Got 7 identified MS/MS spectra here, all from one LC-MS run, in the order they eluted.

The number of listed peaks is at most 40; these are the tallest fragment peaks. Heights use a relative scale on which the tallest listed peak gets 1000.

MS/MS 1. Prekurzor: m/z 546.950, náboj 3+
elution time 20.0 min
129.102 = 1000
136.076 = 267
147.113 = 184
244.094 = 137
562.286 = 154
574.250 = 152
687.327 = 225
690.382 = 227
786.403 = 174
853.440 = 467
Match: KDQSDLVYKNETAK
Probability: 90%
Residues the ladder does not order: K1-D5, N10-A13
Interpreted peaks:
- 147.113: y1
- 562.286: y5
- 690.382: y6
- 853.440: y7
- 574.250: b5
- 687.327: b6
- 786.403: b7
- 129.102: y1-H2O
- 244.094: internal-DQ
- 136.076: immonium Y

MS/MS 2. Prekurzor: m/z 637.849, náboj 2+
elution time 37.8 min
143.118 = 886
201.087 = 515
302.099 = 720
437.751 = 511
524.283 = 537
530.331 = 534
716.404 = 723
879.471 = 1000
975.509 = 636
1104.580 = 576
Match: GIGPAYADKINR
Probability: 90%
Residues the ladder does not order: G1-I2, P4-A5, A7-R12
Interpreted peaks:
- 716.404: y6
- 879.471: y7
- 524.283: y9++
- 1104.580: y10
- 143.118: a2

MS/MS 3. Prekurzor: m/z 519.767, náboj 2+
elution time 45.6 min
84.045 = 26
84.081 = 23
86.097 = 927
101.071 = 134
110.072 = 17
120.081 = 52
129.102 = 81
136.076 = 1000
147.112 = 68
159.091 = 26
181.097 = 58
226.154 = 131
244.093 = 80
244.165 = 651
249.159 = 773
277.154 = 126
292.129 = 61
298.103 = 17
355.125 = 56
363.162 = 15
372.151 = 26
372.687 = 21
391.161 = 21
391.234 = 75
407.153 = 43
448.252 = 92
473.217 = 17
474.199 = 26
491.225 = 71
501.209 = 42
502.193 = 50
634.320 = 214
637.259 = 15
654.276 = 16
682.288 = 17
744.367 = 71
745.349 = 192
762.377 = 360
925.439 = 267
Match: IYQDAGFPK
Probability: 99%
Residues the ladder does not order: D4-A5
Interpreted peaks:
- 147.112: y1
- 244.165: y2
- 391.234: y3
- 448.252: y4
- 634.320: y6
- 762.377: y7
- 925.439: y8
- 277.154: b2
- 129.102: y1-H2O
- 226.154: y2-H2O
- 744.367: y7-H2O
- 745.349: y7-NH3
- 372.687: y7-H2O++
- 249.159: a2
- 244.093: internal-QD
- 292.129: internal-YQ
- 372.151: internal-QDAG
- 391.161: internal-DAGF
- 407.153: internal-YQD
- 84.045: immonium Q-NH3
- 84.081: immonium K-NH3
- 86.097: immonium L/I
- 101.071: immonium Q
- 120.081: immonium F
- 136.076: immonium Y

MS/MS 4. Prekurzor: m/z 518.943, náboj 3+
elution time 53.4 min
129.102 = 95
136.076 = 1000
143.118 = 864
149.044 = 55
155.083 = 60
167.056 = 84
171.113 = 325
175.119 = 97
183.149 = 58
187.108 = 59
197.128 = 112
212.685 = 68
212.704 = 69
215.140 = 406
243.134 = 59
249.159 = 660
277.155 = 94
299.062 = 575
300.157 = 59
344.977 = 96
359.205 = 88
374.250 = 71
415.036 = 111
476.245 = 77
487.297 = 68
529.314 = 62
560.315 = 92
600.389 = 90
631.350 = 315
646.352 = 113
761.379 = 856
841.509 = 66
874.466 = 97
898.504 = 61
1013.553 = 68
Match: GIELEDGPIAADKAR
Probability: 99%
Residues the ladder does not order: G1-I2, L4-D6, G7-I9, A11-D12, K13-A14
Interpreted peaks:
- 175.119: y1
- 374.250: y3
- 560.315: y5
- 631.350: y6
- 898.504: y9
- 171.113: b2
- 300.157: b3
- 143.118: a2

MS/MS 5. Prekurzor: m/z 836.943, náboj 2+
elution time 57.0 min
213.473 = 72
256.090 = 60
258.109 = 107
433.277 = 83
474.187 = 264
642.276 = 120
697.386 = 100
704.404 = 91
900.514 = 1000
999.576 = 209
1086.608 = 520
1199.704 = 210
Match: DTGEAISVPVGDVTKGK
Probability: 90%
Residues the ladder does not order: D1-A5, P9-V10, G11-V13, T14-K17
Interpreted peaks:
- 433.277: y4
- 704.404: y7
- 900.514: y9
- 999.576: y10
- 1086.608: y11
- 1199.704: y12
- 474.187: b5
- 256.090: b3-H2O
- 258.109: internal-GEA

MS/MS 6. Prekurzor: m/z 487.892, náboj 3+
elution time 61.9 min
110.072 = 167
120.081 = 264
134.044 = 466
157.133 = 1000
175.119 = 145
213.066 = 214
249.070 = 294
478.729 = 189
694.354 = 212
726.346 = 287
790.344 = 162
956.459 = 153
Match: HRASELFDVSADD
Probability: 90%
Residues the ladder does not order: H1-L6, F7-D8, V9-A11
Interpreted peaks:
- 134.044: y1
- 249.070: y2
- 694.354: b6
- 956.459: b8
- 478.729: b8++
- 110.072: immonium H
- 120.081: immonium F

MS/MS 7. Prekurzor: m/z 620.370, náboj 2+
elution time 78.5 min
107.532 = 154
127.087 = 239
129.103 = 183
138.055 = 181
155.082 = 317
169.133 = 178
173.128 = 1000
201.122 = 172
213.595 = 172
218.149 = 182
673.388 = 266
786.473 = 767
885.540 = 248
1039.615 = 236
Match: SIGPVLDQVIAK
Probability: 90%
Residues the ladder does not order: S1-I2, G3-P4, D7-I10, A11-K12
Interpreted peaks:
- 218.149: y2
- 673.388: y6
- 786.473: y7
- 885.540: y8
- 1039.615: y10
- 201.122: b2
- 129.103: y1-H2O
- 173.128: a2
- 127.087: internal-GP-CO
- 155.082: internal-GP

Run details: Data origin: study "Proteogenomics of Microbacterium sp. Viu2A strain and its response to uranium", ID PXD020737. Organism: Microbacterium sp. Experimental condition: strain: Viu2A. The proteins had been digested by trypsin. The data come from Q Exactive HF.